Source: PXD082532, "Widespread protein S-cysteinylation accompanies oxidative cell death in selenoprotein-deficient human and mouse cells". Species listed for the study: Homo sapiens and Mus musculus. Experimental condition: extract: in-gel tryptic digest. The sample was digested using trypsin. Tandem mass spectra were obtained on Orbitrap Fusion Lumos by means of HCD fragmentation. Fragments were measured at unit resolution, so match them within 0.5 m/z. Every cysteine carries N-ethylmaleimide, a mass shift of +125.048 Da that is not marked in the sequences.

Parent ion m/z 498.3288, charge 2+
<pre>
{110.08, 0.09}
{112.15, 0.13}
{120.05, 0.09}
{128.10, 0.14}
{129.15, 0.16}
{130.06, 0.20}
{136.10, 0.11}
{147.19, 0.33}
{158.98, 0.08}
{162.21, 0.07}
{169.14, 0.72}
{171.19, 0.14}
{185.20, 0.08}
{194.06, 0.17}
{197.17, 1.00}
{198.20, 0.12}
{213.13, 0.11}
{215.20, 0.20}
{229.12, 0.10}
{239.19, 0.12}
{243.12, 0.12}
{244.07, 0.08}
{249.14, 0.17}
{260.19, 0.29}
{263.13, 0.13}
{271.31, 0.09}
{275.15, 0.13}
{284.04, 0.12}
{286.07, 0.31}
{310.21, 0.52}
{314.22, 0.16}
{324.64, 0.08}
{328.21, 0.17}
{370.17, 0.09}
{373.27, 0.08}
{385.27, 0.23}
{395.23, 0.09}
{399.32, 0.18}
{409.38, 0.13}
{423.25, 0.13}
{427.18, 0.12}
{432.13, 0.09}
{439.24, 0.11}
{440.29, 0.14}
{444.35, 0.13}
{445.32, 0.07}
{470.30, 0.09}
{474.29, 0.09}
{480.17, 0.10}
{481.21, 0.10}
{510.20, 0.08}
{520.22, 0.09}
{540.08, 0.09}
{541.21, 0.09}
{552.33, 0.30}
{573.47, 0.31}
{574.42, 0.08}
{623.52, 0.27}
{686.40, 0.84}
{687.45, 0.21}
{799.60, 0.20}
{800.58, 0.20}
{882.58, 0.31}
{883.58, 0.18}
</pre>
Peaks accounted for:
| m/z | ion |
|---|---|
| 147.19 | y1 |
| 260.19 | y2 |
| 373.27 | y3 |
| 444.35 | y4 |
| 573.47 | y5 |
| 686.40 | y6 |
| 799.60 | y7 |
| 197.17 | b2 |
| 310.21 | b3 |
| 423.25 | b4 |
| 552.33 | b5 |
| 623.52 | b6 |
| 129.15 | y1-18 |
| 112.15 | a1 |
| 169.14 | a2 |
| 574.42 | y5 M+1 |
| 687.45 | y6 M+1 |
Peptide call: (+26)-LGLLEALLK [85%]; alternatively something unlisted [15%]
Modifications: an acetaldehyde adduct on the N-terminus; Error: +0.4 ppm; Matched intensity: 49%; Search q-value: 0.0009; Observed mass: 994.643 Da; Order not fixed by the main ion series: L1-G2